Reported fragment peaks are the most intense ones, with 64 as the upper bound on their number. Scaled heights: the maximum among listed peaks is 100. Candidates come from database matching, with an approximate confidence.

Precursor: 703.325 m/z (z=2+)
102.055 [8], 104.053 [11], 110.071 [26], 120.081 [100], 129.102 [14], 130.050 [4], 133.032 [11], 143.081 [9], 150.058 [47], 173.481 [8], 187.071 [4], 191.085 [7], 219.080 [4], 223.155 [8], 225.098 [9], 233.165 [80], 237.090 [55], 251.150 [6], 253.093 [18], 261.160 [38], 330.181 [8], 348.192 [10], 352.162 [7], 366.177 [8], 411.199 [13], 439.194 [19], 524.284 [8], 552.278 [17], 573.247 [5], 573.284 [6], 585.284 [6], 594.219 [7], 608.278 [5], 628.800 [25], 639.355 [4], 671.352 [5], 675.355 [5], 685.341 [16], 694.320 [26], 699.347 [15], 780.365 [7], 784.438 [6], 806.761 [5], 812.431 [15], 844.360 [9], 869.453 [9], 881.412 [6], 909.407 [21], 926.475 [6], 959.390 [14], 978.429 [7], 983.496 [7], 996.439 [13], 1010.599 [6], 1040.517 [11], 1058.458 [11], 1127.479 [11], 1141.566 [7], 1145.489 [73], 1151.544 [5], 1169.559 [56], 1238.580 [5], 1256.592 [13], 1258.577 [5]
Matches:
* FLSVDHLGGGGESM 99%
Elemental formula: C60H92N16O21S
Bonds covered: 13 of 13
Measured neutral mass: 1404.635 Da
Order taken from the database: none
Explained peaks:
Imm-F	120.081
a2	233.165
y12	1145.489
b12	1169.559
y2	237.090
y1	150.058
b2	261.160
p-18^2	694.320
Imm-H	110.071
b13^2	628.800
internal SVDH	439.194
internal DH	253.093
b7	812.431
b6	699.347
y10	959.390
b13	1256.592
y12-18	1127.479
y11	1058.458
Imm-M	104.053
b11	1040.517
b3	348.192
y9	844.360
internal DH-28	225.098
b8	869.453
Imm-E	102.055
internal HL-28	223.155
b3-18	330.181
internal DHL	366.177
a12	1141.566
y7	594.219
b10	983.496
internal VDH	352.162
internal HL	251.150
b12^2	585.284
b9	926.475
a7	784.438
b13-18	1238.580
a6	671.352
y13	1258.577
y12^2	573.247
b12-18	1151.544
y2-18	219.080
internal GE	187.071

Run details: Sample source (organism): Homo sapiens. Sample conditions: run type: fraction series; strain: SK-N-MC expressing HLA-A*02:01; material: cells; health: Ewing sarcoma; treatment: interferon gamma; dose: 100 IU/mL; time: 24 h; extract: HLA class I peptides (bb7.2 immunoprecipitation); fraction: 1. The peptides were not produced by a protease digestion step. MS/MS on Orbitrap Fusion, fragmentation by HCD.